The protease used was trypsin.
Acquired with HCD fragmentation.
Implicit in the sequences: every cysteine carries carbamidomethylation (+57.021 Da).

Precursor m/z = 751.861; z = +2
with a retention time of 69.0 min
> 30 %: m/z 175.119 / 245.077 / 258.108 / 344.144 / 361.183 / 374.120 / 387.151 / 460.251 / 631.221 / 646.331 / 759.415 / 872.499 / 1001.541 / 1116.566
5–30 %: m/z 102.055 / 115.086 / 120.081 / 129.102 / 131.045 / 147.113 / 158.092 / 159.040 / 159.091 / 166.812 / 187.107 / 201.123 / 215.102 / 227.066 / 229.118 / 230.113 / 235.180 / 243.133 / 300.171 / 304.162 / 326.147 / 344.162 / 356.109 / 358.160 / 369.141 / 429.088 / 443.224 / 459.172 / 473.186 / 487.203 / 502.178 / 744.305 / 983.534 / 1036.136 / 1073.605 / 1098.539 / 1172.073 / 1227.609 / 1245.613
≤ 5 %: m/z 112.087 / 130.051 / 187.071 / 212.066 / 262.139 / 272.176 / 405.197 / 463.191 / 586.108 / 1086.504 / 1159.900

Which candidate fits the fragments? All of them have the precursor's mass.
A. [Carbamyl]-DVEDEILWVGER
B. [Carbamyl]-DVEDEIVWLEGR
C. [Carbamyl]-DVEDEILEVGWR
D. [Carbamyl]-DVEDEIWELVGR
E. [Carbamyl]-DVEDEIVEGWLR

Option: A; peptide: [Carbamyl]-DVEDEILWVGER. Match counts for b and y ions: 16 for A, 13 for B, 13 for C, 12 for D and 12 for E.

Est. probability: 99%
Matched peaks: 102.055 immonium E, 112.087 immonium R-NH3, 131.045 a1, 158.092 y1-NH3, 159.040 b1, 159.091 immonium W, 175.119 y1, 187.071 int(GE), 201.123 int(VE-CO), 227.066 int(ED-H2O), 229.118 int(VE), 230.113 a2, 243.133 int(EI), 245.077 int(ED), 258.108 b2, 272.176 int(LW-CO), 300.171 int(LW), 304.162 y2, 344.144 int(VED), 356.109 int(EDE-H2O), 358.160 int(DEI), 361.183 y3, 369.141 b3-H2O, 374.120 int(EDE), 387.151 b3, 443.224 y4-NH3, 460.251 y4, 473.186 int(VEDE), 487.203 int(EDEI), 502.178 b4, 631.221 b5, 646.331 y5, 744.305 b6, 759.415 y6, 872.499 y7, 983.534 y8-H2O, 1001.541 y8, 1116.566 y9, 1227.609 y10-H2O, 1245.613 y10